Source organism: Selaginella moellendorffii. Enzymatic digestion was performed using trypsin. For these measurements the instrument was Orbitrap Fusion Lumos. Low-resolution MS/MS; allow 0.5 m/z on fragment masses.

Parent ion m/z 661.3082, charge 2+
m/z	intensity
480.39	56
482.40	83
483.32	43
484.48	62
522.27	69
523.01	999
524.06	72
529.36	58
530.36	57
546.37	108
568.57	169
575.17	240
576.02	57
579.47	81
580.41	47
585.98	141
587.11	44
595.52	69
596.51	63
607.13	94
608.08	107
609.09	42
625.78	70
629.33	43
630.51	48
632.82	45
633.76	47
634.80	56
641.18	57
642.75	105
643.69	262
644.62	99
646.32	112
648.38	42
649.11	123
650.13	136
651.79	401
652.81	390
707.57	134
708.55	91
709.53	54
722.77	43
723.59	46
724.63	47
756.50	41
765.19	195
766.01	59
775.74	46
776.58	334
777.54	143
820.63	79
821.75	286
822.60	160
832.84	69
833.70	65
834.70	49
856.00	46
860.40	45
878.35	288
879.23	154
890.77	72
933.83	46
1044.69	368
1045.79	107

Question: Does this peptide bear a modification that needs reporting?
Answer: None.

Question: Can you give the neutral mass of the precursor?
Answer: The value is 1320.602 Da, the product of (m/z − 1.00728) and 2.

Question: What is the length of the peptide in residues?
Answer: 11 residues long.

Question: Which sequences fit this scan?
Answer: YNPGNPGWFNR, probable, 90%

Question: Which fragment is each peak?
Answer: y9++ 523.01, b5-NH3 529.36, b5 546.37, y6 776.58, y6 isotope 777.54, y9 1044.69, y9 isotope 1045.79

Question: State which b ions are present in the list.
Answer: b5.

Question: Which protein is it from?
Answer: transketolase (SELMODRAFT_234975, D8SSC0), residues 37 to 47; number of other genes with the same peptide: 1.

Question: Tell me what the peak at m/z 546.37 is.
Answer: What appears at m/z 546.37 is b5, namely the first 5 residues (YNPGN), charge 1+.